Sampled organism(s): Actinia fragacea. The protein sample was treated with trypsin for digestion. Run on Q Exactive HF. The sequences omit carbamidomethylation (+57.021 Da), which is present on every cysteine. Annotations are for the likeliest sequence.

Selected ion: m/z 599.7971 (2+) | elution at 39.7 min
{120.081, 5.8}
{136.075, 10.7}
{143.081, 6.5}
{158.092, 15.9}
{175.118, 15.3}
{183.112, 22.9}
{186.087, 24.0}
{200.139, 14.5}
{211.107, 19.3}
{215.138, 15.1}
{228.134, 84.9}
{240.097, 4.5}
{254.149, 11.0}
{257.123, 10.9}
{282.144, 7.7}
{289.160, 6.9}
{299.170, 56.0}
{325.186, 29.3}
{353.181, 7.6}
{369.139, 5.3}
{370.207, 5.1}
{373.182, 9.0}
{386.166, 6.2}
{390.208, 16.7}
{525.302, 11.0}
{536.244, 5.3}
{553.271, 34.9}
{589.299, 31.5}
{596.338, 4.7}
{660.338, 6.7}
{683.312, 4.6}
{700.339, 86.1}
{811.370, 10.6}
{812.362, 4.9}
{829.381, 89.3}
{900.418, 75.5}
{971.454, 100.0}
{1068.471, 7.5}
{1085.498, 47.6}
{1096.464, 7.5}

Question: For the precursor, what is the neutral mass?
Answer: (m/z − 1.00728) × 2 = 1197.580 Da.

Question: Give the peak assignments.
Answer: 120.081 F immonium | 136.075 Y immonium | 143.081 int. AA | 158.092 y(1)-NH3+ | 175.118 y(1)+ | 186.087 int. NA | 200.139 a(2)+ | 211.107 b(2)-NH3+ | 228.134 b(2)+ | 257.123 int. NAA | 282.144 b(3)-NH3+ | 289.160 y(2)+ | 299.170 b(3)+ | 353.181 b(4)-NH3+ | 370.207 b(4)+ | 373.182 y(3)-NH3+ | 386.166 int. NAAE | 390.208 y(3)+ | 536.244 y(4)-NH3+ | 553.271 y(4)+ | 683.312 y(5)-NH3+ | 700.339 y(5)+ | 811.370 y(6)-H2O+ | 812.362 y(6)-NH3+ | 829.381 y(6)+ | 900.418 y(7)+ | 971.454 y(8)+ | 1068.471 y(9)-NH3+ | 1085.498 y(9)+

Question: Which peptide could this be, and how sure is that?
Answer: INAAEFYTNR, probability 99%

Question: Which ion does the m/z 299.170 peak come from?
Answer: The m/z 299.170 peak is b(3)+, meaning the first 3 residues (INA), charge 1+.

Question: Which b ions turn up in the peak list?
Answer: b2, b3 and b4.

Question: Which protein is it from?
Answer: Adenylyl cyclase-associated protein 1-like isoform X1 (LOC116295482, A0A6P8HUW0, Actinia tenebrosa), residues 120 to 129.